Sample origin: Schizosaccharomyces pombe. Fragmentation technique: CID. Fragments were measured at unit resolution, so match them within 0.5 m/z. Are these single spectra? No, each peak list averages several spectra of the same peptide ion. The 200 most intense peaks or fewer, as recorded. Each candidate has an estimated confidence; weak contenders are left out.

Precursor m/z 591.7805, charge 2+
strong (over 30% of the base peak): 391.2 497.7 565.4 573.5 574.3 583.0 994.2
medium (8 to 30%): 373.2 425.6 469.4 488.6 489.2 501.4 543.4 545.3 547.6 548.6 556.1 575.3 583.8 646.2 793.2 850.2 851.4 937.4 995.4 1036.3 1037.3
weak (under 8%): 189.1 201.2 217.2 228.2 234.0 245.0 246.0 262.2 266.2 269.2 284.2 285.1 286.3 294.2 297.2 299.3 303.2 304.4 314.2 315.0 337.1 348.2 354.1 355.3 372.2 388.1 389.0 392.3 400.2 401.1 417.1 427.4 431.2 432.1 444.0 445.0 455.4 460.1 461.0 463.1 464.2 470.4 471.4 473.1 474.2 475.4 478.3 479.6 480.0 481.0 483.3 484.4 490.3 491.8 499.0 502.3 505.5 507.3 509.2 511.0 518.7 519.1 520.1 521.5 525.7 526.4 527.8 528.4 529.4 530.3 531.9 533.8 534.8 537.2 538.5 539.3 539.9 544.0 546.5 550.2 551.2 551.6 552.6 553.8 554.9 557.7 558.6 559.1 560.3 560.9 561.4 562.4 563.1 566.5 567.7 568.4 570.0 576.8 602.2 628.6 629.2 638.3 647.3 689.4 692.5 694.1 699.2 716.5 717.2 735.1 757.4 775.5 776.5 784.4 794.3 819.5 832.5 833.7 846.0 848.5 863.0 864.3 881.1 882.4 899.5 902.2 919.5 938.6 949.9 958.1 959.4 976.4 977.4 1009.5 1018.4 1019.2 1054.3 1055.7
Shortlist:
* STGSGFTNFHK (99%)
Elemental formula: C52H75N15O17
Cleavages seen: 9 of 10
Residues whose order the peaks leave open: F9-H10
Fragment annotation: {"431.2": "y3", "545.3": "y4", "646.2": "y5", "793.2": "y6", "850.2": "y7", "425.6": "y7++", "937.4": "y8", "469.4": "y8++", "994.2": "y9", "497.7": "y9++", "548.6": "y10++", "537.2": "b6", "1036.3": "b10", "488.6": "y9-H2O++", "583.0": "prec-H2O++", "647.3": "y5 iso1", "794.3": "y6 iso1", "938.6": "y8 iso1", "1037.3": "b10 iso1"}